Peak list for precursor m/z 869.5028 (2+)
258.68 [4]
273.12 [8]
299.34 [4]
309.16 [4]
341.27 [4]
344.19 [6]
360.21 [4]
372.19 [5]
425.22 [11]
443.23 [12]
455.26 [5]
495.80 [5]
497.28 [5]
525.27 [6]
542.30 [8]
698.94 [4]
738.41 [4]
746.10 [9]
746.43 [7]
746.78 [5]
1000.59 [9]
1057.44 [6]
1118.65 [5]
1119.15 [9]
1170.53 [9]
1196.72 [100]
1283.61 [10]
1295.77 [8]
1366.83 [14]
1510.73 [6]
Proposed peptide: SQGVAVPVPVALFLGQR
P(correct): 0.90
Lower-ranked matches: none in contention
Modified residues: none; Elemental formula: C80H132N22O21; Calculated mass: 1736.9937 Da; Mass error: -1.5 ppm; Share of listed intensity explained: 66%; Bond coverage: 6 of 16; Taxon: Myxococcus xanthus; Residues the ladder does not order: S1-G3, P7-V8, P9-L12, F13-R17
Peak annotations: b3 (273.12), a4 (344.19), b4 (372.19), b5-H2O (425.22), b5 (443.23), b6-NH3 (525.27), b6 (542.30), b8 (738.41), y9 (1000.59), b12 (1118.65), y11 (1196.72), y12 (1295.77), y13 (1366.83)

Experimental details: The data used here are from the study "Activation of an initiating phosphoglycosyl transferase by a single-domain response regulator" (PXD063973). Sample source (organism): Myxococcus xanthus DK 1622. The sample: strain: DK1622 background; material: cells. Protease: trypsin. Fragmentation was carried out by HCD, with Orbitrap Exploris 480 as the instrument.